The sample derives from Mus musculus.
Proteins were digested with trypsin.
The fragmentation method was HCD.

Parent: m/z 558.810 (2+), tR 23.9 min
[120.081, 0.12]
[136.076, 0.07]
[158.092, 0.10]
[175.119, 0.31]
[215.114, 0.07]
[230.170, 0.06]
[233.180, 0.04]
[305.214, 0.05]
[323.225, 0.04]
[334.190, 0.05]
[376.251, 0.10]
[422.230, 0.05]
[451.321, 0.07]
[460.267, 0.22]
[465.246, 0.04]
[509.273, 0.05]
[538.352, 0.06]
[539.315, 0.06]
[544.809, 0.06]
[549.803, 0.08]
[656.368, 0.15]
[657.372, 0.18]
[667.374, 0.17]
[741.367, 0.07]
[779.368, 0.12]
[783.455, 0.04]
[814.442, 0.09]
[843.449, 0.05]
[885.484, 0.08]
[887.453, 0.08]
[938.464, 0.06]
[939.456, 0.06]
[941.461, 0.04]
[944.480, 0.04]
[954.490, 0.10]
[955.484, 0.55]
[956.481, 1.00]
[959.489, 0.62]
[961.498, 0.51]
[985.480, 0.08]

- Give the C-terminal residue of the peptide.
  That is arginine (R).

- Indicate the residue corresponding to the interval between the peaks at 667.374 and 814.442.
  The spacing comes out at 147.068. That corresponds to phenylalanine (F), residue mass 147.068.

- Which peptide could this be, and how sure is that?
  [TMTpro]-AYQFAGR
How sure: 0.99

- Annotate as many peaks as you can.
  120.081 -> imm. F; 136.076 -> imm. Y; 158.092 -> y1-NH3; 175.119 -> y1; 215.114 -> y2-NH3; 305.214 -> cleaved tag; 376.251 -> b1; 539.315 -> b2; 549.803 -> parent-H2O^2; 667.374 -> b3; 741.367 -> y6; 814.442 -> b4; 885.484 -> b5

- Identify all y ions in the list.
  y1 and y6.

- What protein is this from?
  ER membrane protein complex subunit 2 (Emc2, Q9CRD2), residues 267 to 273.

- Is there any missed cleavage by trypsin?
  No.